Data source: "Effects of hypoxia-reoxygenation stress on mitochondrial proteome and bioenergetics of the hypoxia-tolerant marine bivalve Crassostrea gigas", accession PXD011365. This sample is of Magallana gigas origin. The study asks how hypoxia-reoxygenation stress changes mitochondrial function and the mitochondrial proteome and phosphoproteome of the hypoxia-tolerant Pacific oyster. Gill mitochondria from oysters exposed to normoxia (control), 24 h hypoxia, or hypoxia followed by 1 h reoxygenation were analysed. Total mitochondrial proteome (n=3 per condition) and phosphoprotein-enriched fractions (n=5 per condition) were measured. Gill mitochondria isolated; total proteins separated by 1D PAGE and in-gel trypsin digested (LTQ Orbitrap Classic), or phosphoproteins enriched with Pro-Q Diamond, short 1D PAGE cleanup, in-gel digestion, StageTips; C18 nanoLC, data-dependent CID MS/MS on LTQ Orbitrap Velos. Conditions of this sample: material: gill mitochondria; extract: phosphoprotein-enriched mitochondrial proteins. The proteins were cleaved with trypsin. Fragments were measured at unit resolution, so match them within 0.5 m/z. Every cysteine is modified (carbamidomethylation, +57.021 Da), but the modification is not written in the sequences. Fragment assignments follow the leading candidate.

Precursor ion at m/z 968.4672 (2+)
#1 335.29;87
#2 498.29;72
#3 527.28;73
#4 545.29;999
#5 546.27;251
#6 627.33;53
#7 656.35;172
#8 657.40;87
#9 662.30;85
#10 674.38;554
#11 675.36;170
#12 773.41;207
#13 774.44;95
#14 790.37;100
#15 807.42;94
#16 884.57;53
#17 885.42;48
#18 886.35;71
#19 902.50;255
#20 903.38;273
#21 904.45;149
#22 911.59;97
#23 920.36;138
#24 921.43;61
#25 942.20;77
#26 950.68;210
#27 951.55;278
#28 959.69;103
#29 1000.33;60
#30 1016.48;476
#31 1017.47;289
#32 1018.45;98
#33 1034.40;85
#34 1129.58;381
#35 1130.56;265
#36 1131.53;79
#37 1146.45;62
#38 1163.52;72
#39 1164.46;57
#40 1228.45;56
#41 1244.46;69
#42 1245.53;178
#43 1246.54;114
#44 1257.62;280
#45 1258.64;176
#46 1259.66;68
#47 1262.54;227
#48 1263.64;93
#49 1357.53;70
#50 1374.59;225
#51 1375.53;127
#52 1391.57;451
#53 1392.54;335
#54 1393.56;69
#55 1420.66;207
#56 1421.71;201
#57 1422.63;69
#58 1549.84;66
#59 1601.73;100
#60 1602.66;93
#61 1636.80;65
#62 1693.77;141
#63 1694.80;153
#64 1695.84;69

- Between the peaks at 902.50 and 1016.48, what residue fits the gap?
  The interval measures 113.98 and matches asparagine (N), residue mass 114.04.

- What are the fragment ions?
  335.29: y3 +STK, 545.29: y5 +PL, 674.38: y6 +E, 773.41: y7 +V, 902.50: y8 +E, 1016.48: y9 +N, 1129.58: y10 +L, 1257.62: y11 +Q, 1420.66: y12 +Y, 1549.84: y13 +E, 1636.80: y14 +S, 1693.77: y15 +G, 911.59: y16^2 +Q, 807.42: b7, 920.36: b8 +L, 1034.40: b9 +N, 1163.52: b10 +E, 1262.54: b11 +V, 1391.57: b12 +E, 1601.73: b14 +PL, 527.28: y5-H2O, 656.35: y6-H2O, 884.57: y8-H2O, 498.29: b5-H2O, 662.30: b6-NH3, 790.37: b7-NH3, 903.38: b8-NH3, 1146.45: b10-NH3, 1244.46: b11-H2O, 1245.53: b11-NH3, 1374.59: b12-NH3, 959.69: p-H2O^2, 546.27: y5+i, 657.40: y6-H2O+i, 675.36: y6+i, 774.44: y7+i, 904.45: b8-NH3+i, 921.43: b8+i, 1017.47: y9+i, 1130.56: y10+i, 1164.46: b10+i, 1246.54: b11-NH3+i, 1258.64: y11+i, 1263.64: b11+i, 1375.53: b12-NH3+i, 1392.54: b12+i, 1421.71: y12+i, 1602.66: b14+i, 1694.80: y15+i

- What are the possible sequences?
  {"NQGSEYQLNEVEPLSTK": "secure, 99%"}

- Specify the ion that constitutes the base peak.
  At m/z 545.29 the ion is y5, which denotes the last 5 residues (PLSTK), charge 1+.

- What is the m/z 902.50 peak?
  m/z 902.50 represents y8, namely the last 8 residues (EVEPLSTK), charge 1+.

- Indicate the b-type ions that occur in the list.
  b7, b8, b9, b10, b11, b12 and b14.

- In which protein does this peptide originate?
  Uncharacterized protein (A0A8W8N9C6), residues 794 to 810; number of other genes with the same peptide: 7.